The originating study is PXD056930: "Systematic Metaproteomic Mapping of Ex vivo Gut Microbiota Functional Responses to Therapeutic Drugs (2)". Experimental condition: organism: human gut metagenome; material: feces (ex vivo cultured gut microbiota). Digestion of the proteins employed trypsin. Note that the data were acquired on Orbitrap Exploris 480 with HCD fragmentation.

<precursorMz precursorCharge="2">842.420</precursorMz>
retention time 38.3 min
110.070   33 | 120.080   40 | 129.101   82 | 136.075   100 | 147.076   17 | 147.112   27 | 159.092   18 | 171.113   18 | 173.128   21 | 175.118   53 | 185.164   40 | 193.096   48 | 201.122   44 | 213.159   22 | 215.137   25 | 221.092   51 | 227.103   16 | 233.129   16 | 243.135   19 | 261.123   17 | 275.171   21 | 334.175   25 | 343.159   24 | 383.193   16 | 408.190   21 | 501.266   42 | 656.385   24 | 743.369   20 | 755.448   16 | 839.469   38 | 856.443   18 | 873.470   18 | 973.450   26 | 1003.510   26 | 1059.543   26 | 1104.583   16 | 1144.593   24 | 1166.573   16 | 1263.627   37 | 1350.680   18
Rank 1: GYLSPYFINQPEKQ
Estimated confidence: almost certain
Modified residues: none
Molecular formula: C79H114N18O23
Intensity explained: 52%
Bond coverage: 10 of 13
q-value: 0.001
Residues the ladder does not order: G1-Y2, N9-Q10, P11-E12
Peaks accounted for: 120.08 [Imm-F]; 136.08 [Imm-Y]; 147.08 [y1]; 173.13 [internal LS-CO]; 193.10 [a2]; 201.12 [internal LS]; 221.09 [b2]; 227.10 [internal PE]; 233.13 [internal PY-CO]; 261.12 [internal PY]; 275.17 [y2]; 334.18 [b3]; 408.19 [internal PYF]; 501.27 [y4]; 743.37 [y6]; 856.44 [y7]; 1003.51 [y8]; 1166.57 [y9]; 1263.63 [y10]; 1350.68 [y11]